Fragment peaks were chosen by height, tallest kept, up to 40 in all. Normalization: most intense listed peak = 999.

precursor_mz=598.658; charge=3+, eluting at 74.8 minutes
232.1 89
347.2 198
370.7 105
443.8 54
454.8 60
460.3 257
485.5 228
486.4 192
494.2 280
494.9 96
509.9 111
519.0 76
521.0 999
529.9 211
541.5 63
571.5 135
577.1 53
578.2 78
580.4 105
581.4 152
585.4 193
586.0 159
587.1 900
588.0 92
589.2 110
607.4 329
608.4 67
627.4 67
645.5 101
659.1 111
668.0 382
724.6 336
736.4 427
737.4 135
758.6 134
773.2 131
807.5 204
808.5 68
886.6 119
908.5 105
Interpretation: [+229.1629]-IQSSLQTAEFIDGR, 99%
PTMs: a TMT 6/10/11-plex tag on the N-terminus; Matched intensity: 72%; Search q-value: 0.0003
Assigned peaks:
232.1 y(2)
347.2 y(3)
443.8 b(6)^2
454.8 y(8)^2
460.3 y(4)
485.5 b(7)-18^2
494.2 b(7)^2
509.9 y(9)-18^2
519.0 y(9)^2
521.0 b(8)-18^2
529.9 b(8)^2
541.5 b(3)-17
585.4 b(9)-18^2
607.4 y(5)
608.4 y(5) M+1
627.4 b(4)-18
645.5 b(4)
659.1 b(10)-18^2
668.0 b(10)^2
724.6 b(11)^2
736.4 y(6)
737.4 y(6) M+1
758.6 b(5)
773.2 b(12)-18^2
807.5 y(7)
808.5 y(7) M+1
886.6 b(6)
908.5 y(8)

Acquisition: The sample under study is from Synechococcus elongatus PCC 7942 = FACHB-805. The sample: strain: PCC 7942; time: dawn; extract: insoluble pellet fraction. Digestion was done with trypsin. Spectra were recorded on Orbitrap Fusion Lumos using CID fragmentation. Fragment tolerance: 0.5 m/z.